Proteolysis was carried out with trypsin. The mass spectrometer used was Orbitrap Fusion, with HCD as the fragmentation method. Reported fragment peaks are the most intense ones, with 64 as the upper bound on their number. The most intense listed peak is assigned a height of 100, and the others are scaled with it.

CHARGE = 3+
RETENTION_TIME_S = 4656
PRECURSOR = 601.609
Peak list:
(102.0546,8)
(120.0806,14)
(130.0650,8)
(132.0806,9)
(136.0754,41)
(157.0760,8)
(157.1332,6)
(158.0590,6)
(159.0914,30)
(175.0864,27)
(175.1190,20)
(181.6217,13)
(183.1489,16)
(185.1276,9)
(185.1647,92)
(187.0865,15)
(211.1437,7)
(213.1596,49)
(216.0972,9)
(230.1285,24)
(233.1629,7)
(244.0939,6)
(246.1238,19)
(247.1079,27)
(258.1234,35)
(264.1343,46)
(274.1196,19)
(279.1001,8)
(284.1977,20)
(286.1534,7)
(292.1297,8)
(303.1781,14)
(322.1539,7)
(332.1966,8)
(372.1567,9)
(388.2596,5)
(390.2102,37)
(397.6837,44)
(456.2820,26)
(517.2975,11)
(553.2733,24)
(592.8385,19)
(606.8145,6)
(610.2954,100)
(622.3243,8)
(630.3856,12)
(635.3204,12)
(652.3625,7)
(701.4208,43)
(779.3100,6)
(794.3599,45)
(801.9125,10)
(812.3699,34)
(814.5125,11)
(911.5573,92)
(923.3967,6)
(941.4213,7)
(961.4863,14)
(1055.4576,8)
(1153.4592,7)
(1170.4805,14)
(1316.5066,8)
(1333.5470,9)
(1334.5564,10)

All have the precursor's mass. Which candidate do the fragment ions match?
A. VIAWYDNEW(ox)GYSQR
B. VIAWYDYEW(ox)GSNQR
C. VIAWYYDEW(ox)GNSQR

A, i.e. VIAWYDNEW(ox)GYSQR. The b and y ion matches total 12 for A, 7 for B and 7 for C.

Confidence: 90%
Peak identities: 610.2954 [y5] | 185.1647 [a2] | 213.1596 [b2] | 794.3599 [y6-H2O] | 397.6837 [y6-H2O++] | 136.0754 [Y immonium] | 390.2102 [y3] | 258.1234 [internal AW] | 812.3699 [y6] | 159.0914 [W immonium] | 230.1285 [internal AW-CO] | 553.2733 [y4] | 284.1977 [b3] | 175.1190 [y1] | 303.1781 [y2] | 1170.4805 [y9] | 1334.5564 [y10 iso1] | 185.1276 [internal IA] | 216.0972 [internal SQ] | 1333.5470 [y10] | 102.0546 [E immonium] | 279.1001 [internal YD] | 1055.4576 [y8] | 941.4213 [y7] | 286.1534 [y2-NH3] | 1153.4592 [y9-NH3] | 244.0939 [internal NE] | 923.3967 [y7-H2O] | 157.1332 [internal IA-CO]